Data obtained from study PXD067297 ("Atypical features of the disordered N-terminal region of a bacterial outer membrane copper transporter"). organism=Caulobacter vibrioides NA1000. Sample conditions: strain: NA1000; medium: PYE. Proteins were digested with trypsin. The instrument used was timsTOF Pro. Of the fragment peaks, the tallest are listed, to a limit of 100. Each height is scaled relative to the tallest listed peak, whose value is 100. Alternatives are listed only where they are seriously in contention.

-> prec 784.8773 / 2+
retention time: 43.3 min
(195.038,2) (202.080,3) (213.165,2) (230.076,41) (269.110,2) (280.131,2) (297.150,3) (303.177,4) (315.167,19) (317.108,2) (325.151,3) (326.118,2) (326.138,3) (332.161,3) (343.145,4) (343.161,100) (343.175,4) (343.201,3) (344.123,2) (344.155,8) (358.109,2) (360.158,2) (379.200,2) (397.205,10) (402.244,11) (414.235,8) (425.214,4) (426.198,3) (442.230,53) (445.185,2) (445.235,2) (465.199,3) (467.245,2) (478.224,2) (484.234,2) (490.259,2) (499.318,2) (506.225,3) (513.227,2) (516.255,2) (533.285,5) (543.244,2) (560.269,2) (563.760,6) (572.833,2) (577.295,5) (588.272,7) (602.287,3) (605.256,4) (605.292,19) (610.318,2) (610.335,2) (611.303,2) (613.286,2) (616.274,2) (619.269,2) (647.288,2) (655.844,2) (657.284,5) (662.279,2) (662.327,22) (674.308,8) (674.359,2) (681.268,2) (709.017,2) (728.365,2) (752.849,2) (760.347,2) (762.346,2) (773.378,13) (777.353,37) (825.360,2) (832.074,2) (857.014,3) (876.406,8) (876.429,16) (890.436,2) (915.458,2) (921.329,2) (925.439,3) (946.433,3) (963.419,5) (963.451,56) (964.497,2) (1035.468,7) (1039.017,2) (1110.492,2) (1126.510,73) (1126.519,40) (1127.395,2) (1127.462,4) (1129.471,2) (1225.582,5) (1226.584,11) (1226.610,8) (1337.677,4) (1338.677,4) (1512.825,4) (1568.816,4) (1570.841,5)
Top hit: no confident match
A peptide near this m/z would explain some peaks: DNLVYSVDEMVQR, 2+, precursor 784.37. Ions: 230.076 b2; 303.177 y2; 343.161 b3; 402.244 y3; 442.230 b4; 533.285 y4; 605.292 b5; 662.327 y5; 777.353 y6; 876.429 y7; 963.451 y8; 1035.468 b9; 1126.519 y9; 1225.582 y10; 1338.677 y11